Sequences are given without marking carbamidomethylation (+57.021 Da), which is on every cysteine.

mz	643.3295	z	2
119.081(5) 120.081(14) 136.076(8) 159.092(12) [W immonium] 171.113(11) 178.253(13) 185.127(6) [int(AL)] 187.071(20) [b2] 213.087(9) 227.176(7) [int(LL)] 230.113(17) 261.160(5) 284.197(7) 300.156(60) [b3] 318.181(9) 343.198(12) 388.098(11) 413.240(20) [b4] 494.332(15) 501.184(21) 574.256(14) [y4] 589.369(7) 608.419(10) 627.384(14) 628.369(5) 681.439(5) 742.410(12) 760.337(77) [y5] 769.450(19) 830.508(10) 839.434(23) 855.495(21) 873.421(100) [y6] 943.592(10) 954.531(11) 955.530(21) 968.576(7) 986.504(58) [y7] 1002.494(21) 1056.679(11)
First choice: DALLLWCQMK(+8.01)
Confidence: 0.99
PTMs: a heavy SILAC label on K10 | Molecular formula: C51[13C]6H92N12[15N]2O15S2 | Monoisotopic mass: 1284.6450 Da | Intensity explained: 51% | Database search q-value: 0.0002

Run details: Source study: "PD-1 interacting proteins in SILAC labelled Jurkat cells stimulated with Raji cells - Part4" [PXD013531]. Origin (species): Homo sapiens. The sample: strain: Jurkat T cells with heavy-labelled Raji B cells; material: PD-1-OST affinity-purified complexes from cell lysate; extract: Strep-Tactin affinity purification. Proteolytic enzyme: trypsin. Spectrometer: Orbitrap Fusion Lumos. These are deconvoluted peaks, so an ion of higher charge, the precursor included, can appear at its 1+ m/z.